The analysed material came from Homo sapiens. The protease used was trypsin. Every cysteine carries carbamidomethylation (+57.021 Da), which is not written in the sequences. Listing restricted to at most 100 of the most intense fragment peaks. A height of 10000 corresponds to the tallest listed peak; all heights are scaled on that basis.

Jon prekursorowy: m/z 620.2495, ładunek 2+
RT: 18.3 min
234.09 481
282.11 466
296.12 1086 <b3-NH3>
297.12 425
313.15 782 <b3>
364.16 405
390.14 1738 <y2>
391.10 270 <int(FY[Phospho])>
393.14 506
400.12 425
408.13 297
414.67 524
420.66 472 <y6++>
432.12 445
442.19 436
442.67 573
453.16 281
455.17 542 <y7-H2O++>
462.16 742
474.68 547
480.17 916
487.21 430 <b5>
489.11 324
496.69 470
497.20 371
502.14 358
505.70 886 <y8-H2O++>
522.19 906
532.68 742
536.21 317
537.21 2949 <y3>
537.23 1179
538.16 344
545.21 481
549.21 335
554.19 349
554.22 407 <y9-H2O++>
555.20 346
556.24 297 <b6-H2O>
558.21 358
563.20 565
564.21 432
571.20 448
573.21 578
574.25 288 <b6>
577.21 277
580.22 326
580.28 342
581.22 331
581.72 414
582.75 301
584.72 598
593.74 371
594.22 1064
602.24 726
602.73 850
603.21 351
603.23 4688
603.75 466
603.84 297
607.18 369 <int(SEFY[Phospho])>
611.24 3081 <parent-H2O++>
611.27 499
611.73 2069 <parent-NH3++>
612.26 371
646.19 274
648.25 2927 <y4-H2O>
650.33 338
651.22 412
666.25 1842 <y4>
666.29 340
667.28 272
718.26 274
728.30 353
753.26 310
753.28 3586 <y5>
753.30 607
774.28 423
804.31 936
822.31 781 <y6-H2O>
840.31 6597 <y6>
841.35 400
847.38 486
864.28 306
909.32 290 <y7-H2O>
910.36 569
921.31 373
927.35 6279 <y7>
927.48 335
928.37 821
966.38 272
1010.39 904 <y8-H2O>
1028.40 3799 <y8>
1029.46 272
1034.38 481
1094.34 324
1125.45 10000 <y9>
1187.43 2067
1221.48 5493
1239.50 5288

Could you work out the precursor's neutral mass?
A neutral mass of 1238.484 Da follows from (m/z − 1.00728) × 2.

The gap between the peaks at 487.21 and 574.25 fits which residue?
Difference 87.04, in line with serine (S) (residue mass 87.03).

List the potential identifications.
#1 NPTSSSEFY[Phospho]K - 99%

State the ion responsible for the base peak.
Peak m/z 1125.45 -> y9: the last 9 residues (PTSSSEFYK), charge 1+.

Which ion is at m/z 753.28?
m/z 753.28 corresponds to y5, i.e. the last 5 residues (SEFYK), charge 1+.